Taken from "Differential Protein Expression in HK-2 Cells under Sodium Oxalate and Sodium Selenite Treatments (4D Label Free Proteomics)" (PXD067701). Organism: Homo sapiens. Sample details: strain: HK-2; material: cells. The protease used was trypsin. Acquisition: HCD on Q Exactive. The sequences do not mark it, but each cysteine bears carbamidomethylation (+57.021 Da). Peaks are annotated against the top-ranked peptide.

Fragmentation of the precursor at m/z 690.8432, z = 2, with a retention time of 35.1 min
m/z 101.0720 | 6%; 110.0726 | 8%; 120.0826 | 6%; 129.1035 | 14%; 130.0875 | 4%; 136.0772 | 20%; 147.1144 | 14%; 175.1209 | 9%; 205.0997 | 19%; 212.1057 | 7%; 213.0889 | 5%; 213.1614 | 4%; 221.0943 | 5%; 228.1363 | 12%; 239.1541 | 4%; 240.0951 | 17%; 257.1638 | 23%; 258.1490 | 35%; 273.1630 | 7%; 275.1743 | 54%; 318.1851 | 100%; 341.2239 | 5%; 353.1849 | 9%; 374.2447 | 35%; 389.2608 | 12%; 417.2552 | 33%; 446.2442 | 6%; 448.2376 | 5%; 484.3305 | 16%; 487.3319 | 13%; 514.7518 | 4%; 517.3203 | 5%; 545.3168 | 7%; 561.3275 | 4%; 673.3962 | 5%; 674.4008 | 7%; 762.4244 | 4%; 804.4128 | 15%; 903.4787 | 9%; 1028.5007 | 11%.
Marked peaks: {"y1 +R": 175.12, "y3 +LC": 448.24, "y4 +I": 561.33, "y6 +NE": 804.41, "y7 +V": 903.48, "b2 +YG": 221.09, "imm. Q": 101.07, "imm. Y": 136.08}
Rank 1: YGEQVNEILCR (strong)
Formula: C58H93N17O20S | Calculated monoisotopic mass: 1379.6503 Da | Error: +15.6 ppm | Matched intensity: 13%